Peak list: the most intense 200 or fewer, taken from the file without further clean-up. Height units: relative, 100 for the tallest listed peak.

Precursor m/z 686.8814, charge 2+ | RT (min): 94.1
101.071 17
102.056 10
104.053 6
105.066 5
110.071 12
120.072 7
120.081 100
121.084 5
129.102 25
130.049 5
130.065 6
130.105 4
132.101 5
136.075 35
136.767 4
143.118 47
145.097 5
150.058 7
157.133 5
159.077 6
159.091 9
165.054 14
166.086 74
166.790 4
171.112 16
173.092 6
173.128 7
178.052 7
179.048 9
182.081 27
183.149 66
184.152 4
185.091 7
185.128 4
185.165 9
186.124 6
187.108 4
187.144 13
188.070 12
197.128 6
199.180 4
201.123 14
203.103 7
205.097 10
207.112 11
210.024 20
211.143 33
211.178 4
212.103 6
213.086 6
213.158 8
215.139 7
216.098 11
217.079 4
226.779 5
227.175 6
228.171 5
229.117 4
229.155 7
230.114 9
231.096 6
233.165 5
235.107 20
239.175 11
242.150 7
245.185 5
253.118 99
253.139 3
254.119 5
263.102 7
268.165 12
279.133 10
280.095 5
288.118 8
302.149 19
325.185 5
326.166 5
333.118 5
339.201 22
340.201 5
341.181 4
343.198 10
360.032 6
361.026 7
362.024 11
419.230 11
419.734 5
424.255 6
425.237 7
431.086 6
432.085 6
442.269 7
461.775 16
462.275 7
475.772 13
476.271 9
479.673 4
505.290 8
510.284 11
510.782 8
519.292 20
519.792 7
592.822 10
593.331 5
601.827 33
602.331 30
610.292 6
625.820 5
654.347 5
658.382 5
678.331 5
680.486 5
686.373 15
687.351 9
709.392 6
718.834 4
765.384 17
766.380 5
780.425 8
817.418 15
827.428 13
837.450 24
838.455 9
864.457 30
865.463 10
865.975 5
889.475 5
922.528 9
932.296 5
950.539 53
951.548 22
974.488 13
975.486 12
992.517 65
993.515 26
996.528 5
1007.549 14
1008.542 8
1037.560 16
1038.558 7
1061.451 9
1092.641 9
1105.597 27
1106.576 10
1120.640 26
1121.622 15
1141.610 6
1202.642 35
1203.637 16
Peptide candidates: {"GLPIQVRDAGLSF": "confident"}
Modified residues: none
Chemical formula: C62H101N17O18
Calculated mass: 1371.7510 Da
Matched intensity: 50%
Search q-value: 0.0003
Protein: Pre-mRNA-splicing factor RBM22 (RBM22, Q9NW64)
Location: 91-103
Organism: Homo sapiens
Stretches of unproven order: G1-L2, R7-A9, G10-L11
Annotation: 101.07 = immonium Q | 120.08 = immonium F | 121.08 = immonium F isotope | 143.12 = a2 | 166.09 = y1 | 171.11 = b2 | 173.13 = internal-LS-CO | 183.15 = internal-LP-CO | 184.15 = internal-LP-CO isotope | 201.12 = internal-LS | 211.14 = internal-LP | 235.11 = y2-H2O | 242.15 = internal-IQ | 253.12 = y2 | 254.12 = y2 isotope | 268.17 = b3 | 339.20 = internal-PIQ | 340.20 = internal-PIQ isotope | 475.77 = b9++ | 476.27 = b9++ isotope | 592.82 = y11-H2O++ | 601.83 = y11++ | 602.33 = y11++ isotope | 709.39 = internal-PIQVRD | 765.38 = y7 | 864.46 = y8 | 865.46 = y8 isotope | 950.54 = b9 | 951.55 = b9 isotope | 992.52 = y9 | 993.52 = y9 isotope | 1105.60 = y10 | 1120.64 = b11 | 1202.64 = y11 | 1203.64 = y11 isotope

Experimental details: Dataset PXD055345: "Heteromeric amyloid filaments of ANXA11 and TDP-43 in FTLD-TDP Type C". The sample was taken from Homo sapiens. Experimental condition: material: prefrontal cortex, sarkosyl-insoluble filament extract; clinical group: FTLD-TDP type C; extract: sarkosyl-insoluble, chymotrypsin digest; fraction: 2. The digest was prepared with chymotrypsin. Instrument and fragmentation method: Q Exactive Plus, HCD.